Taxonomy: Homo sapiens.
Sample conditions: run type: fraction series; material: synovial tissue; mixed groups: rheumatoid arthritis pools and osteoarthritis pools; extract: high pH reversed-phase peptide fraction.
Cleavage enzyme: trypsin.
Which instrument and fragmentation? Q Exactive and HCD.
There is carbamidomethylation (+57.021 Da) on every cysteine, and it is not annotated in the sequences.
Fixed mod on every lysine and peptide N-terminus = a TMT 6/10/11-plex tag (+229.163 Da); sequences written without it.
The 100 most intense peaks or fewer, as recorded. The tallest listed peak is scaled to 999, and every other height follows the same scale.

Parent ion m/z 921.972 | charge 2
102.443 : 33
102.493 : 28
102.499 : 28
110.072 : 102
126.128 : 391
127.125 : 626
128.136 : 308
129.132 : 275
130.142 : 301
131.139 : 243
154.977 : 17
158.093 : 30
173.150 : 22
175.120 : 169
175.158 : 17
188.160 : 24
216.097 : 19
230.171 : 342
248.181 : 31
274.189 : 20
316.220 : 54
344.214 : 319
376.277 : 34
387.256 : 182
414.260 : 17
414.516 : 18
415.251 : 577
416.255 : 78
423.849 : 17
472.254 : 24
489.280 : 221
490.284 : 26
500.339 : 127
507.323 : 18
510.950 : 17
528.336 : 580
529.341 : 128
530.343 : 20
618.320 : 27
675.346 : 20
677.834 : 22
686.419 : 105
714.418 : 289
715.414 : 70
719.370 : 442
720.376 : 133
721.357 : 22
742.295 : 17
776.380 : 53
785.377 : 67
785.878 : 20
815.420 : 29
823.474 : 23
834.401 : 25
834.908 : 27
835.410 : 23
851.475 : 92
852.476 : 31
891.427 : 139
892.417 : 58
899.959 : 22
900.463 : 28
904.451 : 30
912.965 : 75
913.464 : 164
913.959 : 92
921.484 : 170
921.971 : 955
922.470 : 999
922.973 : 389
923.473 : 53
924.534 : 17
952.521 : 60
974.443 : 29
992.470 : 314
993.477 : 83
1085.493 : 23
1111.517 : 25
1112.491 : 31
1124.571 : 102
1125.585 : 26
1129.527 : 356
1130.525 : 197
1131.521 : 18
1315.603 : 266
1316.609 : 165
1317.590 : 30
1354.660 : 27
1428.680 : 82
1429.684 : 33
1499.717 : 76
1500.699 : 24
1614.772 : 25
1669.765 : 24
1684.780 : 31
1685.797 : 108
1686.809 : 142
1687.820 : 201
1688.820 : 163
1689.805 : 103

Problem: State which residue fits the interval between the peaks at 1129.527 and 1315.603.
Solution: Delta = 186.076; match: tryptophan (W) (residue mass 186.079).

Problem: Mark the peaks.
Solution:
922.47  precursor++ 13C
921.97  precursor++
127.13  tag reporter
528.34  b3
415.25  b2
719.37  y6
126.13  tag reporter
922.97  precursor++ 13C2
1129.53  y10
230.17  tag ion
344.21  b1
992.47  y9
128.14  tag reporter
130.14  tag reporter
714.42  b4
129.13  tag reporter
1315.60  y11
131.14  tag reporter
489.28  y4
1130.53  y10 13C
387.26  a2
175.12  y1
1316.61  y11 13C
913.46  precursor-NH3++
891.43  y8
720.38  y6 13C
529.34  b3 13C
500.34  a3
686.42  a4
1124.57  b8
110.07  H immonium
851.48  b5
913.96  precursor-NH3++ 13C
993.48  y9 13C
1428.68  y12
416.26  b2 13C
1499.72  y13
912.97  precursor-H2O++
785.38  b12++
952.52  b6
316.22  a1
776.38  b12-H2O++
923.47  precursor++ 13C3
1429.68  y12 13C
1112.49  y10-NH3
852.48  b5 13C
158.09  y1-NH3
974.44  y9-H2O
1354.66  b10
618.32  y5
490.28  y4 13C
1111.52  y10-H2O
834.40  y7
472.25  y4-NH3
835.41  y7 13C
721.36  b11++
677.83  b10++
785.88  b12++ 13C
530.34  b3 13C2
274.19  y2
216.10  internal SQ
1131.52  y10 13C2
924.53  a6

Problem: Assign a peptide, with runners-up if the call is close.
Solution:
1. NALWHTGDTESQVR: 99%